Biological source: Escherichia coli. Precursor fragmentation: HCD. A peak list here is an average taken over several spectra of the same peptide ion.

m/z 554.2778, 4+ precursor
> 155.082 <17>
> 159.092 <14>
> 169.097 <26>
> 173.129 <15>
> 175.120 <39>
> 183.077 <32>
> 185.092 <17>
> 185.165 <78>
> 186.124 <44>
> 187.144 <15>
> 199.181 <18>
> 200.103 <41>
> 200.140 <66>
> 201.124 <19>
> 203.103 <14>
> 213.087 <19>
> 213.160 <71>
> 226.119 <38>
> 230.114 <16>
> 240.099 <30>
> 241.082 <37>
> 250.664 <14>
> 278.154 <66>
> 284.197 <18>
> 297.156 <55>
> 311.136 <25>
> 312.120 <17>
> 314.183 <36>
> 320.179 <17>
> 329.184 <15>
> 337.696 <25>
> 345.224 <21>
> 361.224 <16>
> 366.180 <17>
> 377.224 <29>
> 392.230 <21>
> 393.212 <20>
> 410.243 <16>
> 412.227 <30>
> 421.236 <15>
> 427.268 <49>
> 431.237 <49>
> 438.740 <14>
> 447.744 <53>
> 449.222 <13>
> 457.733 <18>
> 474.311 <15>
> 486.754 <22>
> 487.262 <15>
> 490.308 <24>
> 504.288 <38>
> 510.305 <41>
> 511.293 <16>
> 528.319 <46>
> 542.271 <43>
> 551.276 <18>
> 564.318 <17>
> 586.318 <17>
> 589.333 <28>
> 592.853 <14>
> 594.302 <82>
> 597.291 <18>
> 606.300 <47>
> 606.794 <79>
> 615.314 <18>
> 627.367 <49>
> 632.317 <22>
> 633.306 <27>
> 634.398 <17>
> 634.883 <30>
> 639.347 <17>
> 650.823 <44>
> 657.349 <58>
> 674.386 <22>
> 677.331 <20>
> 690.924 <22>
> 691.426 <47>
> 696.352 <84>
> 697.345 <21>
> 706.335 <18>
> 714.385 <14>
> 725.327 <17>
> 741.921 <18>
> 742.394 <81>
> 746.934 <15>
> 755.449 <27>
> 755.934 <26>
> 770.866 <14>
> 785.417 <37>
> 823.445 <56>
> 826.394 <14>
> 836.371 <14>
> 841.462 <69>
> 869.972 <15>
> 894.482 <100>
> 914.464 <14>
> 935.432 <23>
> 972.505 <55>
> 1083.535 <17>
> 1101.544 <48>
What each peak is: 185.17 = internal-LV-CO, 186.12 = internal-GK, 200.10 = internal-AQ, 213.16 = internal-LV, 278.15 = y2, 297.16 = b3-NH3, 314.18 = b3, 320.18 = b6-H2O++, 329.18 = b6++, 366.18 = internal-DHL, 377.22 = y3, 393.21 = b7++, 410.24 = b4-NH3, 412.23 = y7-H2O++, 421.24 = y7++, 427.27 = b4, 449.22 = b8-NH3++, 457.73 = b8++, 486.75 = y8++, 487.26 = y8++ isotope, 490.31 = y4, 510.31 = b5-H2O, 511.29 = b5-NH3, 528.32 = b5, 542.27 = y9-H2O++, 551.28 = y9++, 606.30 = y10-H2O++, 606.79 = y10-NH3++, 627.37 = y5, 639.35 = b6-H2O, 650.82 = y11++, 706.34 = y12-H2O++, 742.39 = y6, 770.87 = y13-NH3++, 785.42 = b7, 823.45 = y7-H2O, 841.46 = y7, 914.46 = b8, 972.51 = y8, 1083.54 = y9-H2O, 1101.54 = y9
Peptide call: [Carbamidomethyl]-AGKITEQEAQEMVDHLVMK (0.90); AGK[Carbamidomethyl]ITEQEAQEMVDHLVMK (0.10)
Too few site-determining ions to place the modification firmly.
Modifications: carbamidomethylation on the N-terminus
Chemical formula: C93H156N26O32S2
Explained intensity: 48%
Order not shown by the fragments: A1-K3, A9-Q10, M18-K19